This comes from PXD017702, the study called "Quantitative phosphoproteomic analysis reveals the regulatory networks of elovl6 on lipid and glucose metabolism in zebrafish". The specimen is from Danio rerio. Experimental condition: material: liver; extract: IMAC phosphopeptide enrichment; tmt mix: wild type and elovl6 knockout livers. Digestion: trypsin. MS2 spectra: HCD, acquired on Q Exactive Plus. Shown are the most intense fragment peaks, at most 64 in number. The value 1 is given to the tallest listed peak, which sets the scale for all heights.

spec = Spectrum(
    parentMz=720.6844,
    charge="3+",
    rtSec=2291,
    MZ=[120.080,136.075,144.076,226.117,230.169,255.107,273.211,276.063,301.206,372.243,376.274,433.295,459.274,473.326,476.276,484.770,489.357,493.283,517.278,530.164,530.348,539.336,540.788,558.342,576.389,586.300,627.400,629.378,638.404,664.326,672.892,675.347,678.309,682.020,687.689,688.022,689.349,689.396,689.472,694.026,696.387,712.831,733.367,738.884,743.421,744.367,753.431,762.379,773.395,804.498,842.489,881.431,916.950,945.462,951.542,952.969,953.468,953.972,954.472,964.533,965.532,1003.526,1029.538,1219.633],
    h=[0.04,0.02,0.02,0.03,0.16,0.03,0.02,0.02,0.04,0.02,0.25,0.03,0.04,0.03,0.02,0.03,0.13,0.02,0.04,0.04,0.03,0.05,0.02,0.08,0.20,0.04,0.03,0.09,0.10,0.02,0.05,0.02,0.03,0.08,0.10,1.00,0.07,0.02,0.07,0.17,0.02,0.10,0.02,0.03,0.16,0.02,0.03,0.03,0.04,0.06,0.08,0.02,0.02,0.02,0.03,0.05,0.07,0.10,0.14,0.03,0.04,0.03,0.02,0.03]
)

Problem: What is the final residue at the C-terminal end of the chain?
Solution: Lysine (K)

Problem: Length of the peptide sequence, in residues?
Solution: Its length is 14 residues.

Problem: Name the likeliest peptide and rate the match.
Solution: (tmt)-ATDS(ph)FSGRFEDVYK(tmt)
Confidence: 0.95
Lower-ranked matches: none

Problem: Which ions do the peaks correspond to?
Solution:
* 376.274 = y1 +K(tmt)
* 539.336 = y2 +Y
* 638.404 = y3 +V
* 753.431 = y4 +D
* 1029.538 = y6 +FE
* 738.884 = y10^2
* 301.206 = b1 +(tmt)-A
* 517.278 = b3 +TD
* 773.395 = y11-H3PO4^2
* 881.431 = y13-H3PO4^2
* 586.300 = b4-H3PO4
* 733.367 = b5-H3PO4
* 712.831 = b11-H3PO4^2
* 273.211 = a1
* 688.022 = parent-H3PO4^3
* 120.080 = F immonium
* 136.075 = Y immonium
* 230.169 = intact tag

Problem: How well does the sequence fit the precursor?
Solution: Theoretical m/z 720.6853; mass error -1.3 ppm.

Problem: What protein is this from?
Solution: non-specific serine/threonine protein kinase (mknk2b, Q803R1), residues 72 to 85 (shared; other genes: 1).

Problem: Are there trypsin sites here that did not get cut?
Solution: The enzyme failed to cut after R8, giving a count of 1.

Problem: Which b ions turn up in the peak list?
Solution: b1 and b3.